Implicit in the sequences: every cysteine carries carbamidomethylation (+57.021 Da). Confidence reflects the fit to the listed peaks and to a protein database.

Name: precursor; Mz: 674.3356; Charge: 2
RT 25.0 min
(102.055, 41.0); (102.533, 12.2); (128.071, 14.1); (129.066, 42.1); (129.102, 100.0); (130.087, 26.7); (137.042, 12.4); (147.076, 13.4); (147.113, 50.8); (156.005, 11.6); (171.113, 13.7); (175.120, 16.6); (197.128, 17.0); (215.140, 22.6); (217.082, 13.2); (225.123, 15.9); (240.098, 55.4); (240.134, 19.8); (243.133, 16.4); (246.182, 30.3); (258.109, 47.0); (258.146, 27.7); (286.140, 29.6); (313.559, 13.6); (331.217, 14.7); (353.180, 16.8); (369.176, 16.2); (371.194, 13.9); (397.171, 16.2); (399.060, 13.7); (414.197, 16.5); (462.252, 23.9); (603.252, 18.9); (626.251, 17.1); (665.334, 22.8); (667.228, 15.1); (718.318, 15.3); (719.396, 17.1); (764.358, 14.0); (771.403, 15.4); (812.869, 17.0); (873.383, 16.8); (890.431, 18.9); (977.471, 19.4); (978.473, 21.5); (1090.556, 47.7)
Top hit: EQLEEKESEVK
Match probability: 99%
Could also be: n/a
PTMs: none | Formula: C56H94N14O24 | Calculated mass: 1346.6565 Da | Precursor error: +0.1 ppm | Explained intensity: 50% | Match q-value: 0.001 | Protein's organism: Homo sapiens | Measured neutral mass: 1346.657 Da | Order not shown by the fragments: E1-Q2, K6-E7, S8-E9
Annotation:
y1-H2O+: 129.102
b2-H2O+: 240.098
y1+: 147.113
y9+: 1090.556
b2+: 258.109
a1+: 102.055
y2+: 246.182
y1-NH3+: 130.087
y4+: 462.252
parent-H2O++: 665.334
y8+ M+1: 978.473
y8+: 977.471
y6+: 719.396
b3-H2O+: 353.180
b3+: 371.194

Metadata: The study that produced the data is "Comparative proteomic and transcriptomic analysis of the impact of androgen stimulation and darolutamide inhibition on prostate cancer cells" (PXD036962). The sample was prepared from Homo sapiens. The sample: strain: VCaP; material: prostate cancer cell line. The digest was prepared with trypsin. For these measurements the instrument was Q Exactive Plus and fragmentation was done by HCD.